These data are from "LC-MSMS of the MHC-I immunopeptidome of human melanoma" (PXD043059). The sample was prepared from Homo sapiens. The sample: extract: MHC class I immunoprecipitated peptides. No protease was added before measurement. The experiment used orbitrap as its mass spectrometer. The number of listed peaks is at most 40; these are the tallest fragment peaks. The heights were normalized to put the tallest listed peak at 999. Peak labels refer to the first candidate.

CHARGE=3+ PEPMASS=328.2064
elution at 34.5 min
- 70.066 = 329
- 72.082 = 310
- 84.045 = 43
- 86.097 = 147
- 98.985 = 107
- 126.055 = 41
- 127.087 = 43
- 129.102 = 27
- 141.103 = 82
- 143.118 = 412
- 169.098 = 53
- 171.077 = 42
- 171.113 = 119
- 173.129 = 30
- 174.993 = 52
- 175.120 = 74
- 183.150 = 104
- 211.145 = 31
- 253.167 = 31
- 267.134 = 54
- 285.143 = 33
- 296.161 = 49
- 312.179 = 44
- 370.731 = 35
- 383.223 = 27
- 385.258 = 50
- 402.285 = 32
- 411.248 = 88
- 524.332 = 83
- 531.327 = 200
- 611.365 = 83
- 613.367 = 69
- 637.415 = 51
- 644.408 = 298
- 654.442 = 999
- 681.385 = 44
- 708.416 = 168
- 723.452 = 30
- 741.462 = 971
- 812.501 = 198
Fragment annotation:
mz,ion
402.285,y3 +RVK
531.327,y4 +E
644.408,y5 +I
741.462,y6 +P
812.501,y7 +A
171.113,b2 +AV
129.102,y1-H2O
385.258,y3-NH3
723.452,y6-H2O
143.118,a2
141.103,internal AP-CO
169.098,internal AP
183.150,internal PI-CO
211.145,internal PI
70.066,imm. P
72.082,imm. V
84.045,imm. E-H2O
86.097,imm. L/I
Leading candidate: AVAPIERVK [0.99]
Elemental formula: C44H79N13O12
Theoretical neutral mass: 981.5971 Da
Mass error: +0.3 ppm
Bonds covered: 5 of 8
Apparently also in the isolation window: ESGPSIVHR, 3+, precursor 327.84. Ions: y1 175.120, y2 312.179, y3 411.248, y4 524.332, y5 611.365, y6 708.416